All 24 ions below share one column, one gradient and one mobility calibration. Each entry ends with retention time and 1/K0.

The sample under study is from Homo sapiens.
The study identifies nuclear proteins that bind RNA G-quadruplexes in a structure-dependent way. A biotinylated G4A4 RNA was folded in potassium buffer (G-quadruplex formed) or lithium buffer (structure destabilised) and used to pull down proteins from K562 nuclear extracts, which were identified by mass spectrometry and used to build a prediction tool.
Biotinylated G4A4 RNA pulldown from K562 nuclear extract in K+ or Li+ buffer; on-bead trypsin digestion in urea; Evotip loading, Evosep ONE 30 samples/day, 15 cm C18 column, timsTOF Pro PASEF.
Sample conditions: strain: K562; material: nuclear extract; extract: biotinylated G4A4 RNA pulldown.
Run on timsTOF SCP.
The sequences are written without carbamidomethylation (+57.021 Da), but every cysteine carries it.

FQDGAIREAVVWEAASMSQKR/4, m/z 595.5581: 32.2 min, 1/K0 0.895
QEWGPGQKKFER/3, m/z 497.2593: 13.3 min, 1/K0 0.737
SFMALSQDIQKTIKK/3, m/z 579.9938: 27.8 min, 1/K0 0.805
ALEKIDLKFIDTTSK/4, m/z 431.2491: 26.5 min, 1/K0 0.786
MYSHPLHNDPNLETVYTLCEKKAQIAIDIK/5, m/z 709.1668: 28.2 min, 1/K0 0.985
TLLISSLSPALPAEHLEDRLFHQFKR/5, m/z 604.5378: 37.2 min, 1/K0 0.856
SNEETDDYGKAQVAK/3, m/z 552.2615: 11.0 min, 1/K0 0.827
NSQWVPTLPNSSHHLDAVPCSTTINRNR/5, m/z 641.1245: 23.2 min, 1/K0 0.931
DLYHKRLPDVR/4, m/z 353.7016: 14.8 min, 1/K0 0.674
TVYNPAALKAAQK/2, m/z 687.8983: 15.8 min, 1/K0 1.022
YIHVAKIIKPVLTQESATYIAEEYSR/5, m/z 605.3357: 29.9 min, 1/K0 0.916
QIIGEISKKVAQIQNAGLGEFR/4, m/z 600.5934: 35.1 min, 1/K0 0.863
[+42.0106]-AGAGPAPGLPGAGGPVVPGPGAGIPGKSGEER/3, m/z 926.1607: 27.9 min, 1/K0 1.043
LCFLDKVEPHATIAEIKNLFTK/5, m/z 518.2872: 38.2 min, 1/K0 0.825
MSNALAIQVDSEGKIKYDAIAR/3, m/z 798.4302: 26.2 min, 1/K0 1.029
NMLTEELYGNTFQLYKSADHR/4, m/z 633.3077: 34.9 min, 1/K0 0.868
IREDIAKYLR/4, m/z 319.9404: 20.8 min, 1/K0 0.682
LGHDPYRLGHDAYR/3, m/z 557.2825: 13.9 min, 1/K0 0.830
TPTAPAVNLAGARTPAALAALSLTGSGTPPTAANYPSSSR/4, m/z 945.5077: 34.6 min, 1/K0 1.145
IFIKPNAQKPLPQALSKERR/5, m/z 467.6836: 15.6 min, 1/K0 0.790
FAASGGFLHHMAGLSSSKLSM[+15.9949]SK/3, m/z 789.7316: 23.2 min, 1/K0 1.064
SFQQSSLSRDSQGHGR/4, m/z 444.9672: 10.4 min, 1/K0 0.726
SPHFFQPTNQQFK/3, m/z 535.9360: 21.0 min, 1/K0 0.816
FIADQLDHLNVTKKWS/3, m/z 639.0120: 27.9 min, 1/K0 0.864